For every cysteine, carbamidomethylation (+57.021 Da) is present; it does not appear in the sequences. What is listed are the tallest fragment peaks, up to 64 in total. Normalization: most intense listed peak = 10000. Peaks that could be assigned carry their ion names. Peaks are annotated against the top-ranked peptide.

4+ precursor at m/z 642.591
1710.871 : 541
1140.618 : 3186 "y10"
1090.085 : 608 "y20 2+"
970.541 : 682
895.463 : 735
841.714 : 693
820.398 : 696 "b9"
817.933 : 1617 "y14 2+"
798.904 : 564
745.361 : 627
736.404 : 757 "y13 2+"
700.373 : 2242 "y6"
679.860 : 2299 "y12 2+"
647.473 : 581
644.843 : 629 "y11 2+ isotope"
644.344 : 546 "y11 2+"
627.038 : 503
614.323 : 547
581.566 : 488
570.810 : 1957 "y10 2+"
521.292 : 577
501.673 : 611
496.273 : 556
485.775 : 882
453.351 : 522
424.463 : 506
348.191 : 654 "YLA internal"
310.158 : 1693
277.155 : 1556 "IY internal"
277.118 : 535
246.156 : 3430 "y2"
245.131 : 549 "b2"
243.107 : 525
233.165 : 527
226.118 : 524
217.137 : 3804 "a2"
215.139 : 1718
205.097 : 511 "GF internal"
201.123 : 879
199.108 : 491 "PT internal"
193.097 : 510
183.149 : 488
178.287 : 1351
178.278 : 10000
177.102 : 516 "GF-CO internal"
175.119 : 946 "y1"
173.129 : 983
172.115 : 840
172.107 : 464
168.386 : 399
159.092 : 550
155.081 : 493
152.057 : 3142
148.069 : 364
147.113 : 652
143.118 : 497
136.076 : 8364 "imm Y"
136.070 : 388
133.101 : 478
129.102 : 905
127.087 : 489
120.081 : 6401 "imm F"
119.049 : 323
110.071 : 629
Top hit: MIGSGGFGLIYLAFPTNKPNKDAR (high)
Modified residues: none; Monoisotopic mass: 2566.3366 Da; Explained intensity: 51%; Protein match: Serine/threonine-protein kinase VRK2 (Vrk2, Q8BN21); Organism: Mus musculus; Observed mass: 2566.335 Da

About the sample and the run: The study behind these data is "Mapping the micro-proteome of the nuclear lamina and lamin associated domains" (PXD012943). Organism of origin: Mus musculus. Enzymatic digestion was performed using trypsin. The mass spectrometer used was LTQ Orbitrap, with HCD as the fragmentation method.